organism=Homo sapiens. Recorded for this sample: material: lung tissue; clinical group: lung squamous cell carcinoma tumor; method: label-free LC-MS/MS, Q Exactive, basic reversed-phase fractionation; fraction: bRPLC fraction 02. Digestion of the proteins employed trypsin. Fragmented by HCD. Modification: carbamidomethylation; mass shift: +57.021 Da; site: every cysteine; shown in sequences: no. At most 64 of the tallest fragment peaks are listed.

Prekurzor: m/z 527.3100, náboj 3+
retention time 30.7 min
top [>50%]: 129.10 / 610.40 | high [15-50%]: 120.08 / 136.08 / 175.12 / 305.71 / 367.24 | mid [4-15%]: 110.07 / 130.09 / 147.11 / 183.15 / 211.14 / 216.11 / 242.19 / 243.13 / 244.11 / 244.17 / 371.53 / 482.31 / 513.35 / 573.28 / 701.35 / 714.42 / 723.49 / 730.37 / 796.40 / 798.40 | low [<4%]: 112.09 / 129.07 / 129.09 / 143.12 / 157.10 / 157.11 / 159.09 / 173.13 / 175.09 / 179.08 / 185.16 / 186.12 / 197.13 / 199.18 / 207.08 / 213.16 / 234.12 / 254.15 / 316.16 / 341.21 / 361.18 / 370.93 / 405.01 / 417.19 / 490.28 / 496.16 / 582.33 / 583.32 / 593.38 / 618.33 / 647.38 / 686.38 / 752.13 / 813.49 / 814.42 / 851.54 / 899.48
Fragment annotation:
ion	m/z
y5	610.40
a1	129.10
y5^2+	305.71
internal-PLR	367.24
y1	147.11
y6	723.49
y4	513.35
y1-17	130.09
internal-LP-28	183.15
internal-KL	242.19
internal-LP	211.14
y2	244.17
b1	157.10
y5-17	593.38
y7	851.54
immonium R-17	112.09
b5-18	582.33
Top candidate: [+43.0058]-LKLDSEQLPLRPK
Confidence in the match: almost certain, 99%
Other candidates: nothing close
PTMs: carbamylation on the N-terminus
Calculated mass: 1578.9093 Da
Share of listed intensity explained: 56%
Bonds covered: 7 of 12
Protein match: CD2-associated protein (CD2AP, Q9Y5K6)
Position in protein: 445-457